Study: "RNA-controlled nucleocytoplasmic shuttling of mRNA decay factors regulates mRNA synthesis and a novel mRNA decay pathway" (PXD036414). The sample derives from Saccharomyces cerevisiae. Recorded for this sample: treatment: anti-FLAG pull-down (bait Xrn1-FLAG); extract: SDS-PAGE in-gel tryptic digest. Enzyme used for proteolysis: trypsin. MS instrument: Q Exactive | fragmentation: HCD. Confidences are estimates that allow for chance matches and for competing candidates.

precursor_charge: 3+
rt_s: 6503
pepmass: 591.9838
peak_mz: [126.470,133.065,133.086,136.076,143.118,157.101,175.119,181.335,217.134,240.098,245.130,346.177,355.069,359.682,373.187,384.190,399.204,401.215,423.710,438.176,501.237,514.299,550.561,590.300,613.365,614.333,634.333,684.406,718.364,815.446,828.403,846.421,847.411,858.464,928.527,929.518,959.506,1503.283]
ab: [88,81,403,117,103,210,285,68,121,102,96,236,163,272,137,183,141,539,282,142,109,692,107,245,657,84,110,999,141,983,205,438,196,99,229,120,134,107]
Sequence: PFTPFQQLMAVLPER [0.99]
Modified residues: none | Matched intensity: 68% | Backbone bonds with an ion: 11 of 14 | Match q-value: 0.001 | Protein: 5'-3' exoribonuclease 1 (XRN1, P22147) | Species: Saccharomyces cerevisiae | Measured neutral mass: 1772.930 Da
Annotation: {"175.119": "y1", "217.134": "a2", "245.130": "b2", "346.177": "b3", "373.187": "int. PFQ", "384.190": "y3-NH3", "401.215": "y3", "514.299": "y4", "590.300": "b5", "613.365": "y5", "614.333": "int. PFQQL", "684.406": "y6", "718.364": "b6", "815.446": "y7", "828.403": "b7-H2O", "846.421": "b7", "928.527": "y8", "959.506": "b8"}